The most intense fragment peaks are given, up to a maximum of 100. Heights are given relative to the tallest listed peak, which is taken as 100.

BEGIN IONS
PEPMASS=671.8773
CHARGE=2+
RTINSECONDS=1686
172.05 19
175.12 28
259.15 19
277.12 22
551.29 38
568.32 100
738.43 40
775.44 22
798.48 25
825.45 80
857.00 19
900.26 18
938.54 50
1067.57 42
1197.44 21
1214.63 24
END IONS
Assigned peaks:
m/z 175.12: y1
m/z 259.15: b2-NH3
m/z 551.29: y5-NH3
m/z 568.32: y5
m/z 738.43: y7
m/z 775.44: b7
m/z 825.45: y8
m/z 938.54: y9
m/z 1067.57: y10
m/z 1214.63: y11
Best match: KFELSGIPPAQR, 0.99
Elemental formula: C61H99N17O17
Theoretical neutral mass: 1341.7405 Da
Precursor error: -0.3 ppm
Backbone bonds with an ion: 7 of 11
Neutral mass: 1341.740 Da
Specificity: one end was not made by the enzyme

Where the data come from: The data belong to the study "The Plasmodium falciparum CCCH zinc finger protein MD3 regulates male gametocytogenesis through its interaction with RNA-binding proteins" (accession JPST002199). The study asks how the CCCH zinc finger protein MD3 controls male gametocyte development in Plasmodium falciparum. Proximity labelling (BioID) of MD3 in gametocytes, followed by mass spectrometry of the biotinylated proteins, was used to map its interaction network. Proteins were subjected to digestion with trypsin. Fragmentation by HCD.